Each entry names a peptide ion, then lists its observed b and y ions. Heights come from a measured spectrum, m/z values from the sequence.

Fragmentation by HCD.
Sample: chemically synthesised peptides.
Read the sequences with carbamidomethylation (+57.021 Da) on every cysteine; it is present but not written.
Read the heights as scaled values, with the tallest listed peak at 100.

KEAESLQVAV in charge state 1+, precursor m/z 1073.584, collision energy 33
258.1448 20 b2
288.1918 3 y3
329.1819 60 b3
416.2504 4 y4
458.2245 48 b4
545.2566 32 b5
658.3406 70 b6
786.3992 100 b7
885.4677 92 b8
956.5048 42 b9

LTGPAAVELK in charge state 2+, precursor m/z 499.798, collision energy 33
147.1128 13 y1
215.1390 38 b2
260.1969 19 y2
364.2211 62 y7^2
389.2395 15 y3
392.7318 17 y8^2
440.2504 1 b5
443.2556 3 y9^2
488.3079 20 y4
559.3450 27 y5
610.3559 3 b7
630.3821 29 y6
727.4349 26 y7
739.3985 2 b8
784.4564 100 y8
885.5040 34 y9

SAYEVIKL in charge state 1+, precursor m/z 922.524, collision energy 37
159.0764 14 b2
260.1969 47 y2
322.1397 100 b3
373.2809 6 y3
451.1823 98 b4
550.2507 13 b5

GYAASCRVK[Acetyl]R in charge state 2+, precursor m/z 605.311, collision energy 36
175.1190 53 y1
221.0921 100 b2
292.1292 72 b3
345.2245 9 y2
363.1663 7 b4
380.7160 6 y5^2
424.2320 3 y6^2
444.2929 14 y3
450.1983 2 b5
459.7505 7 y7^2
495.2691 10 y8^2
576.8008 2 y9^2
766.3301 10 b7
847.4567 3 y6
865.3985 6 b8
918.4938 2 y7
1035.5040 15 b9

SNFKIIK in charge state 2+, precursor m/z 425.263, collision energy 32
147.1128 97 y1
202.0822 94 b2
260.1969 50 y2
324.7258 8 y5^2
349.1506 25 b3
373.2809 38 y3
381.7473 25 y6^2
477.2456 16 b4
501.3759 44 y4
590.3297 60 b5
648.4443 100 y5
703.4138 13 b6
762.4872 11 y6

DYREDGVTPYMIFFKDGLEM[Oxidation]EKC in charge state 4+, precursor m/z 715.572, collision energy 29
179.0485 86 y1
279.0975 3 b2
307.1435 14 y2
418.1827 6 b7^2
436.1860 7 y3
468.7065 57 b8^2
517.2329 13 b9^2
555.2558 3 y13^3
563.2494 8 y9^2
564.2413 7 b4
583.2214 12 y4
598.7646 8 b10^2
621.6309 3 b15^3
636.7836 25 y10^2
641.9612 71 y15^3
664.2848 8 b11^2
675.6437 21 y16^3
679.2682 11 b5
710.3178 68 y11^2
712.2640 6 y5
736.2897 47 b6
766.8598 55 y12^2
832.3801 55 y13^2
835.3581 100 b7
882.3696 13 y7
913.9117 27 y14^2
915.4183 11 y22^3
931.9427 6 b15^2
936.4058 85 b8
962.4381 75 y15^2
997.3965 14 y8
1012.9620 7 y16^2
1125.4915 10 y9
1196.5219 16 b10
1272.5599 7 y10
1327.5624 9 b11
1419.6283 7 y11